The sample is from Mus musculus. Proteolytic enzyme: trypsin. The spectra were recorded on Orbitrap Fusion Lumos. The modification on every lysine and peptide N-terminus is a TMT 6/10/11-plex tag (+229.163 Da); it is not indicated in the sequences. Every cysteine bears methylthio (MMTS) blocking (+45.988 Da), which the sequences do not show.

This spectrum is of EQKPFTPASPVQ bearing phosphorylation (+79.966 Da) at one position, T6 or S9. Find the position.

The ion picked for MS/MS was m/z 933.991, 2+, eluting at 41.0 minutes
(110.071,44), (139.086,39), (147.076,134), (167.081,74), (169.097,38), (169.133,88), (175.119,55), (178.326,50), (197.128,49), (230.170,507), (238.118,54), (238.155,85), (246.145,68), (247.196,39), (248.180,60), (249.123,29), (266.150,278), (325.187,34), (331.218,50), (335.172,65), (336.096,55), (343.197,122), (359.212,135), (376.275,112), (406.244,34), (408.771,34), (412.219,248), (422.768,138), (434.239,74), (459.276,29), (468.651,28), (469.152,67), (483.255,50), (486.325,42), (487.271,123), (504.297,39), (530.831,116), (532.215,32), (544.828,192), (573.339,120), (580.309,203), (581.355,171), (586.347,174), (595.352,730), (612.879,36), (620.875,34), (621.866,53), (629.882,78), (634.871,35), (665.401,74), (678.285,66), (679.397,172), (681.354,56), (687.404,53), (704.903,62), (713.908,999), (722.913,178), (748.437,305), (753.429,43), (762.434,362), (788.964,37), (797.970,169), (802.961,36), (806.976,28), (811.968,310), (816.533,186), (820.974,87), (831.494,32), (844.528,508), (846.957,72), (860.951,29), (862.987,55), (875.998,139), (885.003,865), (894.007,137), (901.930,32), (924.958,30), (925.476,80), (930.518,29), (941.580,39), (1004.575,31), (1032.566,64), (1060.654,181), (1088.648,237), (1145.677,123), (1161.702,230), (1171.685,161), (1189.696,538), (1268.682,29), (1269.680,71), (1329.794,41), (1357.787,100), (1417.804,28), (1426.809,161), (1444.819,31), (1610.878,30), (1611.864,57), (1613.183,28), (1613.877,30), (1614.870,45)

The site that agrees with b6^2 at 595.352, b8^2 at 679.397 and b6 at 1189.696 is S9 and not T6. Result: site S9, EQKPFTPAS[Phospho]PVQ.

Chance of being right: 0.99
Ions assigned: 147.076 y1 | 169.097 PA internal | 169.133 PV-28 internal | 197.128 PV internal | 230.170 whole tag | 246.145 y2 | 249.123 FT internal | 325.187 y3-18 | 331.218 a1 | 336.096 PAS[Phospho] internal | 343.197 y3 | 359.212 b1 | 412.219 y4-98 | 459.276 a2 | 483.255 y5-98 | 486.325 QK internal | 487.271 b2 | 532.215 PAS[Phospho]PV internal | 580.309 y6-98 | 586.347 b6-18^2 | 595.352 b6^2 | 634.871 b7-18^2 | 678.285 y6 | 679.397 b8^2 | 681.354 y7-98 | 713.908 b9-98^2 | 762.434 b10-98^2 | 811.968 b11-98^2 | 816.533 a3 | 844.528 b3 | 860.951 b11^2 | 885.003 p-98^2 | 925.476 p-17^2 | 941.580 b4 | 1060.654 a5 | 1088.648 b5 | 1161.702 a6 | 1171.685 b6-18 | 1189.696 b6 | 1329.794 a8 | 1357.787 b8 | 1426.809 b9-98